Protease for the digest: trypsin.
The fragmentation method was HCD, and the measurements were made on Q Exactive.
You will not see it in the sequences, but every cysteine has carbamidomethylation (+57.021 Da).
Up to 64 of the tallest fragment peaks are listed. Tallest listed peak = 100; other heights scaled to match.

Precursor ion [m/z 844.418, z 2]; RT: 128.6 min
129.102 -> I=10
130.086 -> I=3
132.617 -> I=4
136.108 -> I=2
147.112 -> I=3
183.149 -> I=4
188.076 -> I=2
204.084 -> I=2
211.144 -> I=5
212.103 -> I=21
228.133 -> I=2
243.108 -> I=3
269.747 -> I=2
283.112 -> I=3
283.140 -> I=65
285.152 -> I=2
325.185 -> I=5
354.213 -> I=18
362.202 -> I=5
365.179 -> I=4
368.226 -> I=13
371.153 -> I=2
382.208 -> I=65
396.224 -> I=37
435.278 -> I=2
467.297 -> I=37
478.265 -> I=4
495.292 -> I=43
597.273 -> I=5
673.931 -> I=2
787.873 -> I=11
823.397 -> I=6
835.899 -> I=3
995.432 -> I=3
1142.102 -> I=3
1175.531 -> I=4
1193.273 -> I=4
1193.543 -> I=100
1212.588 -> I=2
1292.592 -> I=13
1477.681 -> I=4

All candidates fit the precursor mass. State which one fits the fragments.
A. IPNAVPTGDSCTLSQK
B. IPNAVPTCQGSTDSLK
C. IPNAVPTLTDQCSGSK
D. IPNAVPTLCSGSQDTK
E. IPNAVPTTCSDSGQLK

A fits best. In terms of matched b and y ions, the counts are 13 for A, 11 for B, 11 for C, 11 for D and 11 for E.

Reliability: 99%
Annotated peaks: 129.102 is y1-H2O; 130.086 is y1-NH3; 147.112 is y1; 183.149 is a2; 211.144 is b2; 212.103 is int. PN; 283.140 is int. PNA; 285.152 is int. NAV; 325.185 is b3; 362.202 is y3; 368.226 is a4; 371.153 is int. PTGD; 382.208 is int. PNAV; 396.224 is b4; 467.297 is a5; 478.265 is b5-NH3; 495.292 is b5; 597.273 is y11^2; 787.873 is y15^2; 823.397 is y7; 835.899 is precursor-NH3^2; 995.432 is y9; 1175.531 is y11-H2O; 1193.543 is y11; 1292.592 is y12; 1477.681 is y14